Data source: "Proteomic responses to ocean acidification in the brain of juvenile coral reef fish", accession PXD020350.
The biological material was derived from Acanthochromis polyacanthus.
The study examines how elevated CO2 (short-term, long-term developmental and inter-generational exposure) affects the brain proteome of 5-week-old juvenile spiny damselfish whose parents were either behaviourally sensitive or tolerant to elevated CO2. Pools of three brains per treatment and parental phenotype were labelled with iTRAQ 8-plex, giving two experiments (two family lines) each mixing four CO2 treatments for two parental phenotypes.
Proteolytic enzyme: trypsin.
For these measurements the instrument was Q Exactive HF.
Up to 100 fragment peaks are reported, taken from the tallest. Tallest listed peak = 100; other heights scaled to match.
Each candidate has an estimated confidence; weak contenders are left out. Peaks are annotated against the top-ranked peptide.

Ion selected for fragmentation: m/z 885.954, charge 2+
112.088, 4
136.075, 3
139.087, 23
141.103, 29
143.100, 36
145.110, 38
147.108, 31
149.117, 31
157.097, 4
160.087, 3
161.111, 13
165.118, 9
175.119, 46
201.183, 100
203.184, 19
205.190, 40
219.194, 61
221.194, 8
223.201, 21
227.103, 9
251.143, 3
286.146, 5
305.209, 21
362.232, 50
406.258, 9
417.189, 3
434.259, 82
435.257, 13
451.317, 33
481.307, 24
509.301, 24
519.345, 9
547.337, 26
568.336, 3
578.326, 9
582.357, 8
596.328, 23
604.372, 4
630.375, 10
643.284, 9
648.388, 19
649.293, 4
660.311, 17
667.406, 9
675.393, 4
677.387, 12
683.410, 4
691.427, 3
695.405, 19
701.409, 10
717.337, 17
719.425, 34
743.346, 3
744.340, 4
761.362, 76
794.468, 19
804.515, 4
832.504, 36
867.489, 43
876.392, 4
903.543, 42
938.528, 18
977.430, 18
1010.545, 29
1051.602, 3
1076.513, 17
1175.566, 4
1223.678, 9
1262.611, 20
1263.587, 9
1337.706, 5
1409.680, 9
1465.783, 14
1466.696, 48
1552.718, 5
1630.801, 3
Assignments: 175.119 = y1 +R, 660.311 = y5, 761.362 = y6 +T, 876.392 = y7 +D, 977.430 = y8 +T, 1076.513 = y9 +V, 1175.566 = y10 +V, 1262.611 = y11 +S, 1409.680 = y12 +F, 362.232 = b1 +[+304.2054]-G, 509.301 = b2 +F, 596.328 = b3 +S, 695.405 = b4 +V, 794.468 = b5 +V, 1010.545 = b7 +TD, 1337.706 = b10 +TPE, 286.146 = y2-NH3, 417.189 = y3-NH3, 643.284 = y5-NH3, 743.346 = y6-H2O, 744.340 = y6-NH3, 578.326 = b3-H2O, 677.387 = b4-H2O, 481.307 = a2, 568.336 = a3, 667.406 = a4, 112.088 = immonium R-NH3
Proposed sequence: [+304.2054]-GFSVVTDTPEMQR (99%)
Molecular formula: C69[13C]7H123N20[15N]O25S
Calculated monoisotopic mass: 1769.8925 Da
Explained intensity: 31%
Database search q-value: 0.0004
Precursor neutral mass: 1769.893 Da
Probably co-isolated: [+304.2054]-EITALAPSTMK[+304.2054] [z=2] - 451.317 = y1, 547.337 = b2, 582.357 = y2, 648.388 = b3, 683.410 = y3, 719.425 = b4, 832.504 = b5, 867.489 = y5, 903.543 = b6, 938.528 = y6